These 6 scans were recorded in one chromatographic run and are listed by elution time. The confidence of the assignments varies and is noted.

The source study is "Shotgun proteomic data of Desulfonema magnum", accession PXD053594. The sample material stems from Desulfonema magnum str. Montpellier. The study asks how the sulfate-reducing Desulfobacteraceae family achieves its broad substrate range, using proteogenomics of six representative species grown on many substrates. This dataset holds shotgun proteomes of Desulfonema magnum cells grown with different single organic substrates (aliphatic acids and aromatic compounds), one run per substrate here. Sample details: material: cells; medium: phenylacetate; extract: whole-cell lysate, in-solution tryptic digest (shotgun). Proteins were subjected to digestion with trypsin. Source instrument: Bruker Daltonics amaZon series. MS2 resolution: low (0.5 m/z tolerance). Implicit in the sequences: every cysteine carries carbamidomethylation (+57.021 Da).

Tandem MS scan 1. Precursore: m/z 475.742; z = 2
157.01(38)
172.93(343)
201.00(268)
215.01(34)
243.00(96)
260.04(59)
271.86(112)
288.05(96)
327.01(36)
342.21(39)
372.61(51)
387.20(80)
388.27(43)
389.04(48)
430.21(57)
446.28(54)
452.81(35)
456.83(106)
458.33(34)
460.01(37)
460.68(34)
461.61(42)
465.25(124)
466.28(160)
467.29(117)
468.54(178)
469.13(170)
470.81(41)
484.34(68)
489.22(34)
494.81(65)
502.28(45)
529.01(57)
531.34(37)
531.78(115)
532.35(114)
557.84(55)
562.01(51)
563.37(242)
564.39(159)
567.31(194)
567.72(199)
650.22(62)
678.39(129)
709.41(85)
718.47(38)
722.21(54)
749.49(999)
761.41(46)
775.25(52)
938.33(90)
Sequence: TVADPYAGR as its M+1 isotope
Conf.: very high, 99%
Annotation: {"b4": 387.20, "b5": 484.34, "y5": 563.37, "y6": 678.39, "b7": 718.47, "y7": 749.49}

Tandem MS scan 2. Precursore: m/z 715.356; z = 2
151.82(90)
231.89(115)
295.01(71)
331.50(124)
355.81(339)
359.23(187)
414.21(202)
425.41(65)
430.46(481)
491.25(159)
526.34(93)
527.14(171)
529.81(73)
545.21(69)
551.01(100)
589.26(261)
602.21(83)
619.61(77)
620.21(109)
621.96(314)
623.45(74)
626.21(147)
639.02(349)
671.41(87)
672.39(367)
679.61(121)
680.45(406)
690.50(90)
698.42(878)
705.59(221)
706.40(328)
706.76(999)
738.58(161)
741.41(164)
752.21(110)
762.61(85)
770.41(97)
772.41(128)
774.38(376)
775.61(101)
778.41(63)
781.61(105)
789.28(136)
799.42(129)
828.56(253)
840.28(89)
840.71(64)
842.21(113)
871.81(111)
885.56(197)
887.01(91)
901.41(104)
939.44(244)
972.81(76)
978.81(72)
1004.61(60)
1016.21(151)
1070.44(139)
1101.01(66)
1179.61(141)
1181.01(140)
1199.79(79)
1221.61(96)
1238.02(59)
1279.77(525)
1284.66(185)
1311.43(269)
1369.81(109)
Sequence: MGAVMVTVNTSYR as its M+1 isotope
Conf.: very high, 98%
Annotation: {"b4": 359.23, "y3": 425.41, "y4": 526.34, "b6": 589.26, "y5-NH3": 623.45, "b7-H2O": 672.39, "b7": 690.50, "p-NH3^2": 706.76, "b8": 789.28, "y7": 840.28, "y8": 939.44, "b10": 1004.61, "y9": 1070.44}

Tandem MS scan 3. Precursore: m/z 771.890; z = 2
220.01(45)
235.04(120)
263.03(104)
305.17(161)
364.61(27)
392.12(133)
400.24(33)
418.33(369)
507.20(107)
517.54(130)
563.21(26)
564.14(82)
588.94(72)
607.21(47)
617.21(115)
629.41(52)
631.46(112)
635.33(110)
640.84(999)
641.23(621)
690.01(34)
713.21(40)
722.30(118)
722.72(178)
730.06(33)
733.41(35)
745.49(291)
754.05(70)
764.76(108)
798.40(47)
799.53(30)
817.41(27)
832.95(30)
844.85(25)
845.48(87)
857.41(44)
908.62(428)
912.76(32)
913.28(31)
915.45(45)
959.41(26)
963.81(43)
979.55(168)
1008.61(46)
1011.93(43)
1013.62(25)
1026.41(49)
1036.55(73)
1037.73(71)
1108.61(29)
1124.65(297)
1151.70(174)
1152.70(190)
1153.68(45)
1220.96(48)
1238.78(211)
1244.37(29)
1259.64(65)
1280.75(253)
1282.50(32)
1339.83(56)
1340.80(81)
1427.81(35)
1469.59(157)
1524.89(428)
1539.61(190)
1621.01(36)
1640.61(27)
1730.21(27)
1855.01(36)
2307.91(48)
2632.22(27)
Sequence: VYEN(+0.98)GAYDLVITGK
Conf.: very high, 99%
Annotation: {"a2": 235.04, "b2": 263.03, "y3": 305.17, "b3": 392.12, "y4-H2O": 400.24, "y4": 418.33, "b4": 507.20, "y5": 517.54, "b5": 564.14, "a6": 607.21, "b6-H2O": 617.21, "b6": 635.33, "y12^2": 640.84, "y13^2": 722.72, "y7": 745.49, "b7": 798.40, "b7 13C": 799.53, "y8": 908.62, "b8": 913.28, "y9": 979.55, "b9-H2O": 1008.61, "b9": 1026.41, "y10": 1036.55, "b10-NH3": 1108.61, "y11": 1151.70, "b11": 1238.78, "y12": 1280.75, "b12": 1339.83}

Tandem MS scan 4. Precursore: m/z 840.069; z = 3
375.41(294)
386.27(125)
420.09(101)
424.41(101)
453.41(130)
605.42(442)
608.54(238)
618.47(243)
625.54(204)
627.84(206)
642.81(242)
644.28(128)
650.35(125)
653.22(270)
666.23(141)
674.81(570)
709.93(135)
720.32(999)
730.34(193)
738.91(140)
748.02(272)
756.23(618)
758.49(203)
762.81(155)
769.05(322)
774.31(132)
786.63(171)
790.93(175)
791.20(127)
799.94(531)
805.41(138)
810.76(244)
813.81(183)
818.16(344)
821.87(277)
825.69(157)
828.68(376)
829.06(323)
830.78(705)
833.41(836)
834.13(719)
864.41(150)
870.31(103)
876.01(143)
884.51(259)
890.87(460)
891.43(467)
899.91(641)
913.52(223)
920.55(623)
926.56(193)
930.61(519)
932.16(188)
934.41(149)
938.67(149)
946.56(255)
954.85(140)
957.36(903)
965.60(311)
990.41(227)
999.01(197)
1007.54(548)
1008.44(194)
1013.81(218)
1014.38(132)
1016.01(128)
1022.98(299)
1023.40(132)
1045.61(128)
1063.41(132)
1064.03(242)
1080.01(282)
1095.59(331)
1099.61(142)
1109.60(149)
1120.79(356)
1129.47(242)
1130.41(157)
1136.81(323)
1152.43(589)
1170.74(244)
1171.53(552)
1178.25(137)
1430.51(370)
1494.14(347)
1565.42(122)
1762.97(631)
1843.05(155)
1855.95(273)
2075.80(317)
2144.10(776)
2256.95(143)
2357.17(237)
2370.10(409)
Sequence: LTIN(+0.98)GKEETDDMYSSIDMVLDK
Conf.: high, 90%
Annotation: {"y3": 375.41, "y5": 605.42, "b12^2": 674.81, "y6": 720.32, "b13^2": 756.23, "y20^3": 769.05, "b14-H2O^2": 790.93, "b14^2": 799.94, "y7": 833.41, "p-H2O^3": 834.13, "b16^2": 899.91, "y8": 920.55, "b17^2": 957.36, "y9": 1007.54, "y9 13C": 1008.44, "b18^2": 1022.98, "b20^2": 1129.47, "y20^2": 1152.43, "y10": 1170.74, "y18": 2075.80, "b19": 2144.10, "b20": 2256.95}

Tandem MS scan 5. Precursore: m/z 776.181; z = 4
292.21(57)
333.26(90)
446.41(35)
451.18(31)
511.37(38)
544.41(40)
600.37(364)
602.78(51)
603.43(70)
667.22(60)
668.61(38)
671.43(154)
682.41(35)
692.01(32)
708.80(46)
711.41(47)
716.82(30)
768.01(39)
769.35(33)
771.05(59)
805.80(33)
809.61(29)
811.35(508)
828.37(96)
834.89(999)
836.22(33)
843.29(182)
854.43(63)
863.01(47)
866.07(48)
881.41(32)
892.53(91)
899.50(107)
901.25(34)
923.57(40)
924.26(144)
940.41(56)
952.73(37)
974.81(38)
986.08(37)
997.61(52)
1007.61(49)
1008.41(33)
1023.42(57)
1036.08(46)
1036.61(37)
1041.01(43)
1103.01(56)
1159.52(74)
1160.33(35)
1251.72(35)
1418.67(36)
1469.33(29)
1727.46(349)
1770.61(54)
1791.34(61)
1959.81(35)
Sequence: ALVNILPADAILLVPHDTFGMDLAPGLSVK as its M+1 isotope
Conf.: high, 85%
Other possibilities: ALVN(+0.98)ILPADAILLVPHDTFGMDLAPGLSVK [very low, 5%]
Either deamidation, or the instrument picked a heavier isotope.
Annotation, assuming the first: {"y3": 333.26, "y4": 446.41, "b5": 511.37, "y11^2": 544.41, "y6": 600.37, "y13^2": 668.61, "y7": 671.43, "y16^2": 843.29, "y17^2": 892.53, "y9": 899.50, "b19^2": 1007.61, "b20^2": 1036.08}

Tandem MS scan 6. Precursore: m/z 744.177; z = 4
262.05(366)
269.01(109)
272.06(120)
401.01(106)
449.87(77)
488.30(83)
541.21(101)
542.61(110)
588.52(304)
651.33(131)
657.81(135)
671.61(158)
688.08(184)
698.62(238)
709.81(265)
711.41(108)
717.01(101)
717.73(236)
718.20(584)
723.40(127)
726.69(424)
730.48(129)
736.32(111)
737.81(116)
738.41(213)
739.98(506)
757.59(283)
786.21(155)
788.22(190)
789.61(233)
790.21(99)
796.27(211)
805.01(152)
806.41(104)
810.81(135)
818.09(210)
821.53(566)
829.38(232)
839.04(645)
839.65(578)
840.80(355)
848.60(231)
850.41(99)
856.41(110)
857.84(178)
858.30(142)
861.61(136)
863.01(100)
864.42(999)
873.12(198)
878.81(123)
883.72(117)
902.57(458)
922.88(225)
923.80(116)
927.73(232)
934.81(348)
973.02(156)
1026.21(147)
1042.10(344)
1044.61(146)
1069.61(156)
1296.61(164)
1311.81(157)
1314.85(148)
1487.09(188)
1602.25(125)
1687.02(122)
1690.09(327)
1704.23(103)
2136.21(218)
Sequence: FTEQDTTVRVLETGVKVIDLLVPFPR as its M+1 isotope
Conf.: moderate, 65%
Annotation: {"y2": 272.06, "b4-H2O": 488.30, "y12^2": 698.62, "y6-NH3 or b19^3": 711.41, "y19^3": 717.73, "y13^2": 726.69, "b14^2": 789.61, "b7-NH3": 806.41, "b15^2": 839.04, "y18^2": 1026.21, "y9": 1069.61, "y11": 1296.61}